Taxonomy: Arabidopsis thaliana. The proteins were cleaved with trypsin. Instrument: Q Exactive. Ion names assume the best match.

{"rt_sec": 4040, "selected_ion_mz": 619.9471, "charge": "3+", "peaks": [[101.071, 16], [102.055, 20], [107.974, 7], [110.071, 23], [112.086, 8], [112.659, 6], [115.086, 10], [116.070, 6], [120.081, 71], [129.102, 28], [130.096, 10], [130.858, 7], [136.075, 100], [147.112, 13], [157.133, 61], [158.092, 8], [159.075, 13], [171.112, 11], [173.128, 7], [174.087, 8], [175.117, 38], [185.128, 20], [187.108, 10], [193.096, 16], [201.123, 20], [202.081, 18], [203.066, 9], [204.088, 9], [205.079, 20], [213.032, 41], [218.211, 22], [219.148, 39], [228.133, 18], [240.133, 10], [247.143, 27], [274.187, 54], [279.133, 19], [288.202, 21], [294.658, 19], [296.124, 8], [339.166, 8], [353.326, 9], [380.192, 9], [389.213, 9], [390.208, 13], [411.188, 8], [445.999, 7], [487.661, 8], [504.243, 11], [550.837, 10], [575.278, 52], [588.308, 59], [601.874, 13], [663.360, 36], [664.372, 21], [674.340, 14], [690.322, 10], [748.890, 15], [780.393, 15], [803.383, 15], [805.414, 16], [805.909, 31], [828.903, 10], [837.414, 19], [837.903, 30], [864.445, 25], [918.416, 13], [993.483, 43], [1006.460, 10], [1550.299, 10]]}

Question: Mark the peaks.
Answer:
imm E	102.06
imm R-NH3	112.09
imm F	120.08
imm Y	136.08
y1-NH3	158.09
a2	174.09
y1	175.12
b2	202.08
internal GAV	228.13
y2	274.19
y5-H2O++	279.13
y3	389.21
y4	504.24
y5	575.28
y6	674.34
b8	690.32
y7	803.38
y8	918.42

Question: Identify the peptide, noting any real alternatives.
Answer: NSGFGAVGYSDEVADDVR, 0.99

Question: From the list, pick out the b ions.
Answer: b2 and b8.

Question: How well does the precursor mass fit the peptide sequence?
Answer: The theoretical m/z is 619.9465, which gives an error of +1.0 ppm.